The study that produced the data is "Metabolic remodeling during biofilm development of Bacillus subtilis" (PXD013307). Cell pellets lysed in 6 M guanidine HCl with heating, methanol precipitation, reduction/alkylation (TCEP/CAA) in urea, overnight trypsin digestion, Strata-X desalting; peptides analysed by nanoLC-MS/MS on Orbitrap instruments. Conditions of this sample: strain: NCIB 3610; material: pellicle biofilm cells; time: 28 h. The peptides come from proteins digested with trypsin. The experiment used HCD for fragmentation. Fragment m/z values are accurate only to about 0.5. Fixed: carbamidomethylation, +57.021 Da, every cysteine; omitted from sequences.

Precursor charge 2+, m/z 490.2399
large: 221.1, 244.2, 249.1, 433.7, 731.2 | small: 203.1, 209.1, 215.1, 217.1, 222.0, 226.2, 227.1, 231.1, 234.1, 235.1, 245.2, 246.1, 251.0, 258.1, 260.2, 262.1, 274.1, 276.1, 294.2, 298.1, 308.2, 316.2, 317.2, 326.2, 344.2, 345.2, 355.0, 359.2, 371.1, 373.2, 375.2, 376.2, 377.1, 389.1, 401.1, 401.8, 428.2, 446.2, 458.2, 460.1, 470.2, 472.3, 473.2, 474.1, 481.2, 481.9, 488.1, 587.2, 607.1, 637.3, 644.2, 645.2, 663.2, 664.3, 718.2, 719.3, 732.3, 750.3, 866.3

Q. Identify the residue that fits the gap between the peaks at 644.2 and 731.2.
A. Observed 87.0, residue mass 87.0, matched to serine (S).

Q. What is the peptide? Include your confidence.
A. TFSGEVDPK [near certain]

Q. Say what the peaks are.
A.
a2	221.1
y2-H2O	226.2
b2-H2O	231.1
y2	244.2
b2	249.1
a3	308.2
y3	359.2
b4-H2O	375.2
y4	458.2
y6	644.2
y6 iso1	645.2
b7-H2O	718.2
y7	731.2
y7 iso1	732.3

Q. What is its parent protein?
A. Putative ATP-dependent helicase YeeB (yeeB, O34469), residues 476 to 484.

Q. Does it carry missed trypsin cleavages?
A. None were missed.

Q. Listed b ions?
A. b2.

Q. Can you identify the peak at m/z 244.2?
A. The ion at m/z 244.2 is y2, corresponding to the last 2 residues (PK), charge 1+.